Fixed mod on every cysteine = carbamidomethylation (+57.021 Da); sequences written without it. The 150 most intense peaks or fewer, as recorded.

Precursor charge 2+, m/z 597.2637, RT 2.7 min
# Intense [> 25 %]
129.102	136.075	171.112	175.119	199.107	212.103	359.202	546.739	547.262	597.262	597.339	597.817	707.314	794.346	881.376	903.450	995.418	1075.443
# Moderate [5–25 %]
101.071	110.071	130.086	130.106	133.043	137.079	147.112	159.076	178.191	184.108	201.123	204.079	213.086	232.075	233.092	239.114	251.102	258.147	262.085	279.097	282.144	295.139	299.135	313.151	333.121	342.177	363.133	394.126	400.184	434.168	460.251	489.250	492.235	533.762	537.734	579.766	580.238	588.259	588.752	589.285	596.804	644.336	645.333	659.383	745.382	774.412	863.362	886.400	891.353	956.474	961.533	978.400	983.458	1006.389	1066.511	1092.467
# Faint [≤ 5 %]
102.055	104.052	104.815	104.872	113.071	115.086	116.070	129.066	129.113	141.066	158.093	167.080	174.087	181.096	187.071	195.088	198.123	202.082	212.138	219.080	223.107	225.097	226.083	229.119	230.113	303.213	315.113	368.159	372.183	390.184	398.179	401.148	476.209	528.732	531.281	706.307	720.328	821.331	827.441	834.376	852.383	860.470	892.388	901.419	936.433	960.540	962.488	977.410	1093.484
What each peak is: y1 = 175.12, y3 = 359.20, y4 = 460.25, y6 = 707.31, y7 = 794.35, y8 = 881.38, y9 = 995.42, y10 = 1092.47, y10^2 = 546.74, b2 = 199.11, b3 = 313.15, b4 = 400.18, y1-NH3 = 158.09, y3-NH3 = 342.18, y8-H2O = 863.36, y9-H2O = 977.41, y9-NH3 = 978.40, y10-NH3 = 1075.44, y10-H2O^2 = 537.73, b2-H2O = 181.10, b3-H2O = 295.14, a2 = 171.11, parent-H2O^2 = 588.26, parent-NH3^2 = 588.75, parent^2 = 597.26, internal-NS-CO = 174.09, internal-PN-CO = 184.11, internal-NS = 202.08, internal-PN = 212.10, internal-PNS = 299.14, immonium R = 129.11, immonium C(cam) = 133.04
Possible identities:
- TPNSSCSTPSR	high
Formula: C45H76N16O20S; Theoretical neutral mass: 1192.5143 Da; Bonds covered: 8 of 10; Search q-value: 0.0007; Precursor neutral mass: 1192.513 Da

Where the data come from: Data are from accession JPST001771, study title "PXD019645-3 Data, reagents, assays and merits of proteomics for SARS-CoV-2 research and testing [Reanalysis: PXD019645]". Conditions of this sample: material: cells. Proteolytic enzyme: trypsin. The instrument in this experiment was Orbitrap Fusion Lumos.